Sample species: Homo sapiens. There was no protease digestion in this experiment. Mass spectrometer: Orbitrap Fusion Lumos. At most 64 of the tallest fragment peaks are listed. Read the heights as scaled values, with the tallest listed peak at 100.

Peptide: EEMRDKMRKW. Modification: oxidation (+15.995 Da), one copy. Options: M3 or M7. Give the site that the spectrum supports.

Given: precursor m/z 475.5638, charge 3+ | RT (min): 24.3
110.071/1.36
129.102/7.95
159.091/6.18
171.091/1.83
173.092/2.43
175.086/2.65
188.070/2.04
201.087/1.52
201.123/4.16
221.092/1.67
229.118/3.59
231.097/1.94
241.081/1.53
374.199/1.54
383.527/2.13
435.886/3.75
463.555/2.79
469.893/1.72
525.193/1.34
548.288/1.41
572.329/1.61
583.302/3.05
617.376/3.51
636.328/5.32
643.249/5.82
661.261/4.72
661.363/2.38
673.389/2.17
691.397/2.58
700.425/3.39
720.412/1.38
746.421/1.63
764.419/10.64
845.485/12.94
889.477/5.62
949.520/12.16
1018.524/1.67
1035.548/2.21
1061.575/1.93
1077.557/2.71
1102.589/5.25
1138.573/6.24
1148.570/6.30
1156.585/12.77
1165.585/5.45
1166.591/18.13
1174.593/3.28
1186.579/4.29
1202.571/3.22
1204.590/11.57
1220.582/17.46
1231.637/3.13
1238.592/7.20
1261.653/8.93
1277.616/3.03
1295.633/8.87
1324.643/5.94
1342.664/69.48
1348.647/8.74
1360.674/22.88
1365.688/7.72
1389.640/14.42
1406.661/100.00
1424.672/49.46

Agreement with y4 at 636.328, b5 at 661.261 and y5 at 764.419 is found for M7 but not for M3. Site: M7. Peptide: EEMRDKM[Oxidation]RKW.

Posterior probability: 0.98
Ions assigned: prec at 1424.672, y8 at 1166.591, b9 at 1220.582, b9-CH4SO at 1156.585, y5 at 764.419, y9 at 1295.633, y8-H2O at 1148.570, immonium W at 159.091, b5-H2O at 643.249, y4 at 636.328, y8-CH4SO at 1102.589, b5 at 661.261, y5-CH4SO at 700.425, b9-H2O at 1202.571, y9-CH4SO at 1231.637, y9-H2O at 1277.616, y7 at 1035.548, a2 at 231.097, prec-NH3^3 at 469.893, y7-NH3 at 1018.524, y4-CH4SO at 572.329, y5-NH3^2 at 374.199, b2-H2O at 241.081